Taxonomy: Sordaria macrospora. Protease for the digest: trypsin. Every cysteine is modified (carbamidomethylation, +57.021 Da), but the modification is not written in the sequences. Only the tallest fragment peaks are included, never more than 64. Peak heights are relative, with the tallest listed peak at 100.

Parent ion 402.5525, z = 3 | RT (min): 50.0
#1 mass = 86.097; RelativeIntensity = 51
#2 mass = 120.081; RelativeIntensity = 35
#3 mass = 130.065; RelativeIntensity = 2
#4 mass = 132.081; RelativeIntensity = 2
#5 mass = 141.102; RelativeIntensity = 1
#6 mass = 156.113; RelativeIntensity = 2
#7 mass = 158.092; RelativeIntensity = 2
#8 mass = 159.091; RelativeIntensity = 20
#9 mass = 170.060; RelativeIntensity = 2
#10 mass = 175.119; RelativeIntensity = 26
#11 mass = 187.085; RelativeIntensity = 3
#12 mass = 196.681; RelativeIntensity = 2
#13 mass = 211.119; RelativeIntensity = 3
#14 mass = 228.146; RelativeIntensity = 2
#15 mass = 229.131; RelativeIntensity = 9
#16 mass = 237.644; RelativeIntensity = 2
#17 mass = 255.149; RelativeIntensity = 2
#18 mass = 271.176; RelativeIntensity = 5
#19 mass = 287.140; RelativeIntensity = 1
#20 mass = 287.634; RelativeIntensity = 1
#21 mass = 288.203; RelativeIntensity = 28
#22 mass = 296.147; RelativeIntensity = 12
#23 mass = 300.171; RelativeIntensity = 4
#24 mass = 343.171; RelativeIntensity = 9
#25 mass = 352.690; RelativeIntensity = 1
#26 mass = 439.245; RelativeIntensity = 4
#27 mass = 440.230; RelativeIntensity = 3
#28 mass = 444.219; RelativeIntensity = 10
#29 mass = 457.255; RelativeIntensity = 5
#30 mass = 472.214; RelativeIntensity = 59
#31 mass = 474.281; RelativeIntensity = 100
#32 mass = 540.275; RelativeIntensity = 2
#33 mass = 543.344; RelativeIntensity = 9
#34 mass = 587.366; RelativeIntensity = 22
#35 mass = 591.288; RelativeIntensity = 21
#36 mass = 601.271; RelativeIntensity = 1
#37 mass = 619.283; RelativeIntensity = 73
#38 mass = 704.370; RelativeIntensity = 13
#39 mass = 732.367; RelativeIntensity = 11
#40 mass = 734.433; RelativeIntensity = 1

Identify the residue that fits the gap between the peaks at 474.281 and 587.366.
Gap 113.085: leucine or isoleucine (L/I), residue mass 113.084.

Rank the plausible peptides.
ARDEFLWLR
Match probability: 99%
Runners-up: none in contention

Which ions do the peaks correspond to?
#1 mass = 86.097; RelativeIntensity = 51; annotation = imm. L/I
#2 mass = 120.081; RelativeIntensity = 35; annotation = imm. F
#3 mass = 130.065; RelativeIntensity = 2; annotation = ?
#4 mass = 132.081; RelativeIntensity = 2; annotation = ?
#5 mass = 141.102; RelativeIntensity = 1; annotation = ?
#6 mass = 156.113; RelativeIntensity = 2; annotation = ?
#7 mass = 158.092; RelativeIntensity = 2; annotation = y1-NH3
#8 mass = 159.091; RelativeIntensity = 20; annotation = imm. W
#9 mass = 170.060; RelativeIntensity = 2; annotation = ?
#10 mass = 175.119; RelativeIntensity = 26; annotation = y1
#11 mass = 187.085; RelativeIntensity = 3; annotation = ?
#12 mass = 196.681; RelativeIntensity = 2; annotation = ?
#13 mass = 211.119; RelativeIntensity = 3; annotation = b2-NH3
#14 mass = 228.146; RelativeIntensity = 2; annotation = b2
#15 mass = 229.131; RelativeIntensity = 9; annotation = y3-NH3 2+
#16 mass = 237.644; RelativeIntensity = 2; annotation = y3 2+
#17 mass = 255.149; RelativeIntensity = 2; annotation = ?
#18 mass = 271.176; RelativeIntensity = 5; annotation = y2-NH3
#19 mass = 287.140; RelativeIntensity = 1; annotation = ?
#20 mass = 287.634; RelativeIntensity = 1; annotation = ?
#21 mass = 288.203; RelativeIntensity = 28; annotation = y2
#22 mass = 296.147; RelativeIntensity = 12; annotation = ?
#23 mass = 300.171; RelativeIntensity = 4; annotation = internal LW
#24 mass = 343.171; RelativeIntensity = 9; annotation = b3
#25 mass = 352.690; RelativeIntensity = 1; annotation = ?
#26 mass = 439.245; RelativeIntensity = 4; annotation = ?
#27 mass = 440.230; RelativeIntensity = 3; annotation = ?
#28 mass = 444.219; RelativeIntensity = 10; annotation = a4
#29 mass = 457.255; RelativeIntensity = 5; annotation = y3-NH3
#30 mass = 472.214; RelativeIntensity = 59; annotation = b4
#31 mass = 474.281; RelativeIntensity = 100; annotation = y3
#32 mass = 540.275; RelativeIntensity = 2; annotation = ?
#33 mass = 543.344; RelativeIntensity = 9; annotation = ?
#34 mass = 587.366; RelativeIntensity = 22; annotation = y4
#35 mass = 591.288; RelativeIntensity = 21; annotation = a5
#36 mass = 601.271; RelativeIntensity = 1; annotation = b5-H2O
#37 mass = 619.283; RelativeIntensity = 73; annotation = b5
#38 mass = 704.370; RelativeIntensity = 13; annotation = a6
#39 mass = 732.367; RelativeIntensity = 11; annotation = b6
#40 mass = 734.433; RelativeIntensity = 1; annotation = y5

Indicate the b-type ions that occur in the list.
b2, b3, b4, b5 and b6.

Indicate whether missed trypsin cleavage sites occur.
After R2; 1 in total.

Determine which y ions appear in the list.
y1, y2, y3, y4 and y5.

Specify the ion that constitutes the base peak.
m/z 474.281: y3, the last 3 residues (WLR), charge 1+.